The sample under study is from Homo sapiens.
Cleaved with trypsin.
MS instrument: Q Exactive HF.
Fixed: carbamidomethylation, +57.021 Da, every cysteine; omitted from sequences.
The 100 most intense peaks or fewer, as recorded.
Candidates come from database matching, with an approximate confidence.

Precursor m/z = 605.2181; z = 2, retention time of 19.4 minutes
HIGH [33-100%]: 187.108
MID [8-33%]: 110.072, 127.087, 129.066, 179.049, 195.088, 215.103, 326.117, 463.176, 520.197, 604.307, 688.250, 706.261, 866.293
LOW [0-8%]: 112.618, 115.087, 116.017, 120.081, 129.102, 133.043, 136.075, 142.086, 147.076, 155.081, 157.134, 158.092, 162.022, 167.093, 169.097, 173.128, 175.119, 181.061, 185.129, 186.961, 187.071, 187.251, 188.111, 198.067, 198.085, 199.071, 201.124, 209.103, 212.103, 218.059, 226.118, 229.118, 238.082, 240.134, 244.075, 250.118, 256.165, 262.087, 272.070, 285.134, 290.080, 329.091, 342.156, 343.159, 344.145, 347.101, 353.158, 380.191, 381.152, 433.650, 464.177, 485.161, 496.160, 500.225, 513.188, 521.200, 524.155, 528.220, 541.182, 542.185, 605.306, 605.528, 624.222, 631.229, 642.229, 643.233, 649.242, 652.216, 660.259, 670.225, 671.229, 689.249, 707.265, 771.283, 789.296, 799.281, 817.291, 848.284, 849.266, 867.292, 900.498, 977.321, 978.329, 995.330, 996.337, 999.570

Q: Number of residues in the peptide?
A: The peptide has 10 residues.

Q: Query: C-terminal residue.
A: C, that is, cysteine.

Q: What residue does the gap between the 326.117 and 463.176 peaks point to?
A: The gap comes to 137.059. The residue that fits is histidine (H), residue mass 137.059.

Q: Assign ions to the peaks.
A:
- y1 +C, 179.049
- y2 +F, 326.117
- y3 +H, 463.176
- y4 +G, 520.197
- y5 +E, 649.242
- y6 +G, 706.261
- y7 +C, 866.293
- y7^2+, 433.650
- y8 +E, 995.330
- b2 +DV, 215.103
- b3 +E, 344.145
- y5-H2O, 631.229
- y6-H2O, 688.250
- y7-H2O, 848.284
- y8-H2O, 977.321
- a2, 187.108
- int GH-CO, 167.093
- int GE, 187.071
- int GH, 195.088
- int VE-CO, 201.124
- int CG, 218.059
- int VE, 229.118
- int EC-CO, 262.087
- int EC-H2O, 272.070
- int HF, 285.134
- int EC, 290.080
- int ECG-H2O, 329.091
- int GHF, 342.156
- int ECG, 347.101
- int GEGH, 381.152
- H immonium, 110.072
- F immonium, 120.081
- C(cam) immonium, 133.043
- a2 13C, 188.111
- int GHF 13C, 343.159
- y3 13C, 464.177
- y4 13C, 521.200
- y6-H2O 13C, 689.249
- y6 13C, 707.265
- y7 13C, 867.292
- y8-H2O 13C, 978.329
- y8 13C, 996.337

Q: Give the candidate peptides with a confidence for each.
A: DVECGEGHFC
Assignment confidence: 99%
Alternative assignments: -

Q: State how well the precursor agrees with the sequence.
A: Since the calculated m/z is 605.2186, the error works out to -0.8 ppm.

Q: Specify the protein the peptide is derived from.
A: Progranulin (GRN, P28799), residues 518 to 527.

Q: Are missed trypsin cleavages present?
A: No site was missed.

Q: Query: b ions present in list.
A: b2 and b3.